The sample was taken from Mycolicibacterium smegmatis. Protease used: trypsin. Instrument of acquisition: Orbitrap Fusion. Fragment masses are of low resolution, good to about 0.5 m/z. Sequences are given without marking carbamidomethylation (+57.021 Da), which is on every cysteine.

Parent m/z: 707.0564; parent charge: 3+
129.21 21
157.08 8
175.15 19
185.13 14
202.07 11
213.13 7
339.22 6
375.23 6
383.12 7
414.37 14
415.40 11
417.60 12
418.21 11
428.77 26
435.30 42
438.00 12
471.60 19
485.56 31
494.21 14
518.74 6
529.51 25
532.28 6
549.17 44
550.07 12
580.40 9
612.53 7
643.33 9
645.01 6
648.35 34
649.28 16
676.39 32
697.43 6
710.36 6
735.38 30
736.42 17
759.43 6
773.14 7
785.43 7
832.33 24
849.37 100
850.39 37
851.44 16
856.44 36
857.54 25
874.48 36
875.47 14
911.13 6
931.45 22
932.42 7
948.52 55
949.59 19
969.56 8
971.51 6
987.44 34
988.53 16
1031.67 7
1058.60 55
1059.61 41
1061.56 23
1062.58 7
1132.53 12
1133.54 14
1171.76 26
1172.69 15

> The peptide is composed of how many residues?
Length: 19 residues.

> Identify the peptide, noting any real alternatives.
{"KLTADFPTIALVNSVNPYR": "99%"}

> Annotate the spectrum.
y_1 +R (175.15); y_3 +PY (435.30); y_4 +N (549.17); y_5 +V (648.35); y_6 +S (735.38); y_7 +N (849.37); y_8 +V (948.52); y_9 +L (1061.56); y_10 +A (1132.53); b_4 (414.37); b_6 +DF (676.39); b_8 +PT (874.48); b_8^2 (438.00); b_9^2 +I (494.21); b_10 +A (1058.60); b_11 +L (1171.76); y_1-H2O (157.08); y_3-NH3 (418.21); y_4-NH3 (532.28); y_7-NH3 (832.33); y_8-NH3 (931.45); b_8-H2O (856.44); b_9-H2O (969.56); y_4+i (550.07); y_5+i (649.28); y_7+i (850.39); b_8-H2O+i (857.54); b_8+i (875.47); y_8-NH3+i (932.42); y_8+i (949.59); b_10+i (1059.61); y_9+i (1062.58); b_11+i (1172.69)

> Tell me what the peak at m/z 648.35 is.
m/z 648.35 is identified as y_5, representing the last 5 residues (VNPYR), charge 1+.

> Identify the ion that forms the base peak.
m/z 849.37 corresponds to y_7, i.e. the last 7 residues (NSVNPYR), charge 1+.

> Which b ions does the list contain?
b4, b6, b8, b9, b10 and b11.